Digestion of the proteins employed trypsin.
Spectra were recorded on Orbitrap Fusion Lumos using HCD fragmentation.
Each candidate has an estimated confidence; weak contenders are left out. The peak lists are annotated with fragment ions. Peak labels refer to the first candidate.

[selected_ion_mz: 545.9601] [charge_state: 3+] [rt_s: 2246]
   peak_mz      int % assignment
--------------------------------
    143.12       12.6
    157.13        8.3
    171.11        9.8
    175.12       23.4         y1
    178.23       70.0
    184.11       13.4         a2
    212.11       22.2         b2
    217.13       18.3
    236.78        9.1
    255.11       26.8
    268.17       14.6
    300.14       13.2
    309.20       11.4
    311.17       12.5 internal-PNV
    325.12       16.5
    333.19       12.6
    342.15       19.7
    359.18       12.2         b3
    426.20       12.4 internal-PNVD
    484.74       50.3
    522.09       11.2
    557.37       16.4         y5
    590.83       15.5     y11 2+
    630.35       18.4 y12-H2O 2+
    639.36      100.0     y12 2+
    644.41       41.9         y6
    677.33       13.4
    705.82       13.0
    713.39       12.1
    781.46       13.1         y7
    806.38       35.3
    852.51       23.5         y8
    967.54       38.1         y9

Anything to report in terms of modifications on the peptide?
No modifications to list.

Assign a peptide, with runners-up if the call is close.
NPFPNVDAHSGVLLR - 99%

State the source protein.
Uncharacterized protein (I4F81_004050, A0ACC3BTU6, Pyropia yezoensis), residues 508 to 522.

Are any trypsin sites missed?
Zero.

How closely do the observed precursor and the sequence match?
Taking 545.9582 as the calculated m/z, the error equals +3.4 ppm.